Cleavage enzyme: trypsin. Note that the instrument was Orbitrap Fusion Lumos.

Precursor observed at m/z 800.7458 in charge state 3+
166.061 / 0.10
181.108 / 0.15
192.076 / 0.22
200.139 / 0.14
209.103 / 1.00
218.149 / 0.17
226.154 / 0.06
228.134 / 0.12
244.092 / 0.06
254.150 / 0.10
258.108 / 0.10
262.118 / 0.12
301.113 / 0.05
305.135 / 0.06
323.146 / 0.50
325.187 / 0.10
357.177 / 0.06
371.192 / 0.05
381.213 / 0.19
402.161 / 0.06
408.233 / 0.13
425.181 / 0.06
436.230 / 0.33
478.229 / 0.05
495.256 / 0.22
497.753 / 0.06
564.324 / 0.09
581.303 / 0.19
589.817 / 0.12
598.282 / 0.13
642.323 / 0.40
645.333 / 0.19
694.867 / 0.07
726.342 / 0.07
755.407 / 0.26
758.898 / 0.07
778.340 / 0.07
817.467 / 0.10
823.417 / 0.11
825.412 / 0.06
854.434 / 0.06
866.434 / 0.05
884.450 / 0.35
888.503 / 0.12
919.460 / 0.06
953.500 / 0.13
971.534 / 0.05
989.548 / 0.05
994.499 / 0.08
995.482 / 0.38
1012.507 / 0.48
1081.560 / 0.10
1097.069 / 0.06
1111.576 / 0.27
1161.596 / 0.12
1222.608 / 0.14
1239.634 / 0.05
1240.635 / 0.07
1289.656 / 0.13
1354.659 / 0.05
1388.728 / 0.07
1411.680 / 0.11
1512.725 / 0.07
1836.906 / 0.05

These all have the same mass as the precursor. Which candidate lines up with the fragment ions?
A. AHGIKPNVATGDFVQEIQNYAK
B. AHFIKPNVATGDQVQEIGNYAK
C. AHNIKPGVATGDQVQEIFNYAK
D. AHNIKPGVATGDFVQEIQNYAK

Final answer: C, AHNIKPGVATGDQVQEIFNYAK. Compare the matched b and y ions: 14 for A, 5 for B, 29 for C and 18 for D.

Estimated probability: 0.99
Annotation: 209.103 b2 | 323.146 b3 | 1012.507 y8 | 642.323 y5 | 995.482 y8-17 | 884.450 y7 | 436.230 b4 | 1111.576 y9 | 755.407 y6 | 495.256 y4 | 381.213 y3 | 645.333 b13^2 | 581.303 b12^2 | 218.149 y2 | 181.108 a2 | 1222.608 y10-17 | 200.139 y2-18 | 408.233 a4 | 953.500 b18^2 | 1289.656 b13 | 228.134 internal NI | 262.118 internal FN | 888.503 b9 | 1161.596 b12 | 1411.680 y12 | 823.417 b16^2 | 258.108 internal QE | 817.467 b8 | 325.187 internal PGVA | 254.150 internal PGV | 564.324 b5 | 994.499 y8-18 | 694.867 b14^2 | 758.898 b15^2 | 1240.635 y10 13C | 1388.728 b14 | 1512.725 y13 | 305.135 b3-18 | 497.753 y8-18^2 | 402.161 internal TGDQ | 244.092 internal DQ | 357.177 internal VQE | 226.154 internal KP | 425.181 internal FNY | 1354.659 y11 | 371.192 internal QEI | 989.548 b10 | 478.229 y4-17 | 301.113 internal GDQ | 1239.634 y10 | 1836.906 y17 | 866.434 y7-18 | 971.534 b10-18